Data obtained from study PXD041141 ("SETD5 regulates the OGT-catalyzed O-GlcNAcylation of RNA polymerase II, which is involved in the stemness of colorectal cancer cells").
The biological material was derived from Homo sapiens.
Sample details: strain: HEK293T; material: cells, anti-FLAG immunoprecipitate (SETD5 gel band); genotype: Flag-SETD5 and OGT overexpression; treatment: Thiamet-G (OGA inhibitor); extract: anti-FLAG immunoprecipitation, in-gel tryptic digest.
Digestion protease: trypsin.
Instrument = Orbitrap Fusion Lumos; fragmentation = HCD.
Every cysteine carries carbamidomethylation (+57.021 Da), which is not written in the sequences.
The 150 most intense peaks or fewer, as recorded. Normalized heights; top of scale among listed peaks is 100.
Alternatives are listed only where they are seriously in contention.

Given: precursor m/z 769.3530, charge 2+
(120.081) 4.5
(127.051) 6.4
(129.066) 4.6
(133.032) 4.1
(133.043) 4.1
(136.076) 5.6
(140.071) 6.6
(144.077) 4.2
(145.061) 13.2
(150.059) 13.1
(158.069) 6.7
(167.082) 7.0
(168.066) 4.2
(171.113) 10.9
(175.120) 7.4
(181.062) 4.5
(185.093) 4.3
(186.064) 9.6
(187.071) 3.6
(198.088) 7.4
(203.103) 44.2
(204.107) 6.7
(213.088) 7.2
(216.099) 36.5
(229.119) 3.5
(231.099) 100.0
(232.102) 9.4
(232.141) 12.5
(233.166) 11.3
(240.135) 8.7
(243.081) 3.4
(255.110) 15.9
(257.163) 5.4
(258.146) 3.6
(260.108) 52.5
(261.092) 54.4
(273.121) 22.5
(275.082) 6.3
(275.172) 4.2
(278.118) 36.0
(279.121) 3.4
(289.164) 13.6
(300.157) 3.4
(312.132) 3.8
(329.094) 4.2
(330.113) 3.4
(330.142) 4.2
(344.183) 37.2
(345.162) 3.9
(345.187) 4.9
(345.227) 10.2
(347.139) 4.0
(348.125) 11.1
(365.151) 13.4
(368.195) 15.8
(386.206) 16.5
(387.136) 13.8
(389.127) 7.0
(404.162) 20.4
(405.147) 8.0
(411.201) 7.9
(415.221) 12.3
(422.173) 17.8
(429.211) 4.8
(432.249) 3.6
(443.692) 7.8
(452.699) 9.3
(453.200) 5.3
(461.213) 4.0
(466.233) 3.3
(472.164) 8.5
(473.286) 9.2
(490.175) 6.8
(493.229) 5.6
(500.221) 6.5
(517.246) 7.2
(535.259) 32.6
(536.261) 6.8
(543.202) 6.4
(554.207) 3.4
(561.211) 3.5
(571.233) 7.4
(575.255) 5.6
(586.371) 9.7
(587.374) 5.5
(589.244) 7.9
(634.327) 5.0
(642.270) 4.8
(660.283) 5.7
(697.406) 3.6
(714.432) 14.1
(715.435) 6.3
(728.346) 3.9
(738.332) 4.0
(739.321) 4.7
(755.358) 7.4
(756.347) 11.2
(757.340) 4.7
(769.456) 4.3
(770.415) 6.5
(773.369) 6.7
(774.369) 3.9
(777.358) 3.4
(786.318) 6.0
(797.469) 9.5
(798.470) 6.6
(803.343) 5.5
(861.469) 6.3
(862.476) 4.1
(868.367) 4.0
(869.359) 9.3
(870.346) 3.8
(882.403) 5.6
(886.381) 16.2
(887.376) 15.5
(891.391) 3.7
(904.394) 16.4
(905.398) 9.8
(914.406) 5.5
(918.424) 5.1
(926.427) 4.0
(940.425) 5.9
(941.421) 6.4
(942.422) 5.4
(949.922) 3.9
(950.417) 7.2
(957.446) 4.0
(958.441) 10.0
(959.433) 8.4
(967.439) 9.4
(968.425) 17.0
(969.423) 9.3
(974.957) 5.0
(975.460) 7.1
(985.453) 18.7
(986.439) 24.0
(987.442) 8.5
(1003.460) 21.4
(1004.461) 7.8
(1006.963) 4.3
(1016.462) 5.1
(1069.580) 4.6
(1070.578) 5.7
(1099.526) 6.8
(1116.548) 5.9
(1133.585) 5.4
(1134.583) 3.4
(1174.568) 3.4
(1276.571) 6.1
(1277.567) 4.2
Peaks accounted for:
m/z 150.059: y1 +M
m/z 278.118: y2 +Q
m/z 365.151: y3 +S
m/z 422.173: y4 +G
m/z 535.259: y5 +I
m/z 634.327: y6 +V
m/z 231.099: b2 +TE
m/z 344.183: b3 +L
m/z 415.221: b4 +A
m/z 575.255: b5 +C
m/z 803.343: b7 +NN
m/z 904.394: b8 +T
m/z 1003.460: b9 +V
m/z 1116.548: b10 +I
m/z 260.108: y2-H2O
m/z 261.092: y2-NH3
m/z 347.139: y3-H2O
m/z 348.125: y3-NH3
m/z 404.162: y4-H2O
m/z 405.147: y4-NH3
m/z 517.246: y5-H2O
m/z 213.088: b2-H2O
m/z 786.318: b7-NH3
m/z 886.381: b8-H2O
m/z 985.453: b9-H2O
m/z 986.439: b9-NH3
m/z 1099.526: b10-NH3
m/z 203.103: a2
m/z 975.460: a9
m/z 127.051: int GS-H2O
m/z 145.061: int GS
m/z 171.113: int IG
m/z 198.088: int NT-H2O
m/z 216.099: int NT
m/z 240.135: int IGS-H2O
m/z 255.110: int GSQ-H2O
m/z 258.146: int IGS
m/z 273.121: int GSQ
m/z 275.082: int CN
m/z 312.132: int NNT-H2O
m/z 330.142: int NNT
m/z 345.162: int LAC
m/z 386.206: int IGSQ
m/z 389.127: int CNN
m/z 429.211: int NNTV
m/z 490.175: int CNNT
m/z 133.043: C(cam) immonium
m/z 204.107: a2 iso1
m/z 232.102: b2 iso1
m/z 279.121: y2 iso1
m/z 345.187: b3 iso1
m/z 536.261: y5 iso1
m/z 905.398: b8 iso1
m/z 987.442: b9-NH3 iso1
m/z 1004.461: b9 iso1
Possible identities:
#1 TELACNNTVIGSQM 0.99
Modifications: only the fixed ones; Theoretical neutral mass: 1536.6912 Da; Mass error: +0.1 ppm; Bond coverage: 11 of 13; Organism: Homo sapiens; Specificity: one end was not made by the enzyme; Order taken from the database: T1-E2